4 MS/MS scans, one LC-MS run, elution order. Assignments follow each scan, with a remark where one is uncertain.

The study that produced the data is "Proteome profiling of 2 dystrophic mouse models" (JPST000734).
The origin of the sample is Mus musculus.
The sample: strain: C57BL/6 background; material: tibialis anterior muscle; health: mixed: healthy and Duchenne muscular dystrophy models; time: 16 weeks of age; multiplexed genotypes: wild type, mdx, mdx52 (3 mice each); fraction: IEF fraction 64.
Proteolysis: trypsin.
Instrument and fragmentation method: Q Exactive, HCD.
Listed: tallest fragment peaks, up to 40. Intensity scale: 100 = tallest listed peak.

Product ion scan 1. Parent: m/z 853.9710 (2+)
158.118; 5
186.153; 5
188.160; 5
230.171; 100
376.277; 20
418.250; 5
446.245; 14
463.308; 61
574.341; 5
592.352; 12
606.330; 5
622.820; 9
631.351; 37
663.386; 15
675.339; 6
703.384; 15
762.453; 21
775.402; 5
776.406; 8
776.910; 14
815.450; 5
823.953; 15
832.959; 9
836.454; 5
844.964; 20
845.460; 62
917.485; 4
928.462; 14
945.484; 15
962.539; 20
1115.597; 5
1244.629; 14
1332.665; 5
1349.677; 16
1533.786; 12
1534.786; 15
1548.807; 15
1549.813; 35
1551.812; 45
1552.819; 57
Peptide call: (tmt)-SEE(me)RAEVAESK(tmt)
How sure: likely, 65%
Close rivals: (tmt)-SEER(me)AEVAESK(tmt) - unlikely, 15%; (tmt)-SEERAE(me)VAESK(tmt) - unlikely, 5%
Too few site-determining ions to place the modification firmly.
Peak labels under the best match:
230.171 → whole tag
845.460 → precursor-NH3^2+
463.308 → y2
631.351 → y9^2+
762.453 → y5
844.964 → precursor-H2O^2+
962.539 → y7
376.277 → y1
663.386 → y4
945.484 → b6
1244.629 → b9
446.245 → b2
928.462 → b6-NH3
592.352 → y3
622.820 → b9^2+
418.250 → a2
1115.597 → b8
574.341 → y3-H2O
917.485 → a6

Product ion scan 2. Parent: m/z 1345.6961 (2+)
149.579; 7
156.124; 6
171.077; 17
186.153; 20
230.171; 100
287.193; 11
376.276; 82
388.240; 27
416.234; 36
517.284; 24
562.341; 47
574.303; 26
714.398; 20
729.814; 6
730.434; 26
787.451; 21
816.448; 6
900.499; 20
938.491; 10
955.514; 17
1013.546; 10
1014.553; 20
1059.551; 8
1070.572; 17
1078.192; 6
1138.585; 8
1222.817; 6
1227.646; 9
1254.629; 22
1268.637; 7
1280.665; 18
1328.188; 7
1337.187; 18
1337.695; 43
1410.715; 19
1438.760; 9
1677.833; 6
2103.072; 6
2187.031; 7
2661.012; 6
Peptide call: (tmt)-GETGPAGRP(ox)GEVGPP(ox)GP(ox)P(ox)GPAGEK(tmt)
How sure: likely, 70%
Close rivals: -
Peak labels:
230.171 → whole tag
376.276 → y1
562.341 → y3
1337.695 → y12
416.234 → b2
388.240 → a2
574.303 → b4
730.434 → y5
517.284 → b3
1254.629 → b11
787.451 → y6
900.499 → y7
1410.715 → b13
1280.665 → y11
1337.187 → precursor-NH3^2+
1070.572 → y9
955.514 → b8
171.077 → int(P(ox)G)
287.193 → b1
938.491 → b8-NH3
1013.546 → y8
1677.833 → b16

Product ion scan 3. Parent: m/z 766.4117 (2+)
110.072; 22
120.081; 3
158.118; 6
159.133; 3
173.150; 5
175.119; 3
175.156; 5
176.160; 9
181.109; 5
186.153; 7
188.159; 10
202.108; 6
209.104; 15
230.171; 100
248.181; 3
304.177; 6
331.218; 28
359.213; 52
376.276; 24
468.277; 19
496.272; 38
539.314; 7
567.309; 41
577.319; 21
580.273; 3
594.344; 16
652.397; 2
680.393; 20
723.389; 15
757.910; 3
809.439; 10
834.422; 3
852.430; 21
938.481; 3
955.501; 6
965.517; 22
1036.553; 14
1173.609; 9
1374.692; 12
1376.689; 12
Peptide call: (tmt)-EHAIEEW(diox)K(tmt)
How sure: probable, 90%
Close rivals: -
Peak labels:
230.171 → whole tag
359.213 → b1
567.309 → b3
496.272 → b2
331.218 → a1
376.276 → y1
965.517 → y5
110.072 → imm(H)
577.319 → y2-NH3
852.430 → y4
680.393 → b4
468.277 → a2
594.344 → y2
723.389 → y3
209.104 → int(HA)
1036.553 → y6
809.439 → b5
1173.609 → y7
539.314 → a3
181.109 → int(HA-CO)
834.422 → y4-H2O
938.481 → b6
652.397 → a4

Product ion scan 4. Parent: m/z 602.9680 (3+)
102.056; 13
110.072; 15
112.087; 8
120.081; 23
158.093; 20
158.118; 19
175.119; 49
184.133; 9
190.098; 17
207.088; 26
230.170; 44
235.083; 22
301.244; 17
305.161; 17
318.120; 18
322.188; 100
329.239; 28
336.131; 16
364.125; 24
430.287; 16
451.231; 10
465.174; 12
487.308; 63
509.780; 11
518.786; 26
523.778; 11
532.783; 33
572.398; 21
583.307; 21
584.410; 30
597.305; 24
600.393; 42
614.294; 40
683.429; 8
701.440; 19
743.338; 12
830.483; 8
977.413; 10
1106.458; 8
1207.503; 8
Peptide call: (tmt)-VTGLTED(-h2o)HEYEFR
How sure: probable, 90%
Close rivals: -
Peak labels:
322.188 → y2
487.308 → b3
175.119 → y1
230.170 → whole tag
600.393 → b4
614.294 → y4
532.783 → b8^2+
329.239 → b1
207.088 → int(D(-h2o)H-CO)
364.125 → int(ED(-h2o)H)
597.305 → b9^2+
120.081 → imm(F)
235.083 → int(D(-h2o)H)
572.398 → a4
158.093 → y1-NH3
701.440 → b5
305.161 → y2-NH3
301.244 → a1
430.287 → b2
110.072 → imm(H)
102.056 → imm(E)
465.174 → int(TED(-h2o)H)
743.338 → y5
523.778 → b8-H2O^2+
451.231 → y3
977.413 → y7
683.429 → b5-H2O
1106.458 → y8
830.483 → b6
112.087 → imm(R-NH3)
1207.503 → y9